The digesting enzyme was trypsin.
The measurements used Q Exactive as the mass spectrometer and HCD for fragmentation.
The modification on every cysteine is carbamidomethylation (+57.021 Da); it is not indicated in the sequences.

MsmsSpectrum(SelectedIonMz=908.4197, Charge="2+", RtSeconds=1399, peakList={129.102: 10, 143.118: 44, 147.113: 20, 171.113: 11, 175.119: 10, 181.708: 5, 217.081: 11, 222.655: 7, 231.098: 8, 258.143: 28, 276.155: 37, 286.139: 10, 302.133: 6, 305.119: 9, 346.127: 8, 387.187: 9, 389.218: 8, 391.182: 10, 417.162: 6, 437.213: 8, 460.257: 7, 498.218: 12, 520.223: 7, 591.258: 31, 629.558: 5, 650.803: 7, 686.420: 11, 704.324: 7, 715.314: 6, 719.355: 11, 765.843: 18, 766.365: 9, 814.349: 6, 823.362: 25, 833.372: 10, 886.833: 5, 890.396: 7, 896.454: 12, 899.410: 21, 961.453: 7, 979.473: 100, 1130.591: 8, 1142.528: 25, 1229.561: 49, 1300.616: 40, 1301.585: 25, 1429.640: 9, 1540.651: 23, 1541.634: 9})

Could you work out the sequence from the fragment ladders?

The precursor ion (m/z 908.4197, charge 2+) has a neutral mass of 1814.825 Da.

y series (read from the C-terminus; start 19.018, water plus a proton):
y1 147.113: +128.095 = K
y2 276.155: +129.042 = E
y3 391.182: +115.027 = D
y4 520.223: +129.041 = E
y5 591.258: +71.035 = A
y6 719.355: +128.097 = K
y8 979.473: +260.118 = a mass that would fit L/I + M(+15.99), or P + Y
y9 1142.528: +163.055 = Y
y10 1229.561: +87.033 = S
y11 1300.616: +71.055 = A
y12 1429.640: +129.024 = E
Going from the last y ion to the whole peptide (MH+): 386.19 = an open gap

The b ladder begins at 1.007 (a proton) and is read from the N-terminus:
b2 171.113: +170.106 = a mass that would fit A + V, or G + L/I
b3 286.139: +115.026 = D
b4 387.187: +101.048 = T

Reading, N- to C-terminus: <gap 170.106>DTEASY<gap 260.118>KAEDEK (unresolved stretches are given as masses).

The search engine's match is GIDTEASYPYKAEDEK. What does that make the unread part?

170.106 = GI (calculated 170.106)
260.118 = PY (calculated 260.116)
The whole peptide comes to 1814.821 Da, against 1814.825 measured.

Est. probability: 0.99
Matched peaks: y1-H2O+ 129.102; a2+ 143.118; y1+ 147.113; b2+ 171.113; DT internal 217.081; TE internal 231.098; a3+ 258.143; y2+ 276.155; b3+ 286.139; TEA internal 302.133; b4+ 387.187; PYK internal 389.218; y3+ 391.182; DTEA internal 417.162; PYKA internal 460.257; b5-H2O+ 498.218; y4+ 520.223; y5+ 591.258; y11++ 650.803; b13-H2O++ 704.324; y12++ 715.314; y6+ 719.355; y13++ 765.843; y14-H2O++ 814.349; y14++ 823.362; parent-H2O++ 899.410; y8-H2O+ 961.453; y8+ 979.473; y9+ 1142.528; y10+ 1229.561; y11+ 1300.616; y12+ 1429.640